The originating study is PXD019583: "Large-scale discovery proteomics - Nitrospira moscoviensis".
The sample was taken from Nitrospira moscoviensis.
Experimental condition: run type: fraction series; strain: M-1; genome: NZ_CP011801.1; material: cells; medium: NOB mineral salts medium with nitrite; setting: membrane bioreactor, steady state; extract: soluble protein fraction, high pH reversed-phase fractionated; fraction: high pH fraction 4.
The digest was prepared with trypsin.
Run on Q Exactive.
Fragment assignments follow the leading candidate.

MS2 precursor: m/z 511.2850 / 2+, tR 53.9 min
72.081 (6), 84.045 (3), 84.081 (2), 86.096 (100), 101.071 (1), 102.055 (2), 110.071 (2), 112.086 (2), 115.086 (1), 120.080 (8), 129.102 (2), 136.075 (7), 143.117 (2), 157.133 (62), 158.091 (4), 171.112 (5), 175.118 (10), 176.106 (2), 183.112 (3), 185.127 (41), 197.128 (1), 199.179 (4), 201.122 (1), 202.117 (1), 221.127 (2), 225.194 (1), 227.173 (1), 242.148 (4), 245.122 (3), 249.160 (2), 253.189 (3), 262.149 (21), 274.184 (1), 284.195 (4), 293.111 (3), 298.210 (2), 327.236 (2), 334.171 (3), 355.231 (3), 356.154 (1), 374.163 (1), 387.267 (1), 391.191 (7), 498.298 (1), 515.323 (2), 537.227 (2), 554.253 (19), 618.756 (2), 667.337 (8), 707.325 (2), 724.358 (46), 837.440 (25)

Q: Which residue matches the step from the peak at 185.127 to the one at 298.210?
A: The match is leucine or isoleucine (L/I): gap 113.083, residue mass 113.084.

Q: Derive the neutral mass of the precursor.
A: 1020.555 Da, from (m/z − 1.00728) × 2.

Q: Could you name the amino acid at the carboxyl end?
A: Arginine (R)

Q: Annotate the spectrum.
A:
mz,ion
84.045,immonium E-H2O
86.096,immonium L/I
102.055,immonium E
112.086,immonium R-NH3
136.075,immonium Y
143.117,internal-LG-CO
157.133,a2
158.091,y1-NH3
171.112,internal-LG
175.118,y1
185.127,b2
199.179,internal-LL-CO
227.173,internal-LL
245.122,y2-NH3
262.149,y2
284.195,internal-LLG
293.111,internal-YE
298.210,b3
327.236,a4
334.171,y5²⁺
355.231,b4
374.163,y3-NH3
391.191,y3
537.227,y4-NH3
554.253,y4
667.337,y5
707.325,y6-NH3
724.358,y6
837.440,y7

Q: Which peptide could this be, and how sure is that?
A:
* ALLGLYESR (confidence 0.99)

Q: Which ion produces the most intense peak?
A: The peak at m/z 86.096 comes from immonium L/I, that is, the immonium ion of leucine or isoleucine.

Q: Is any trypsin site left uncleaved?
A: Zero.

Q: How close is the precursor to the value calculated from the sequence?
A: Error -4.8 ppm vs. calculated m/z 511.2875.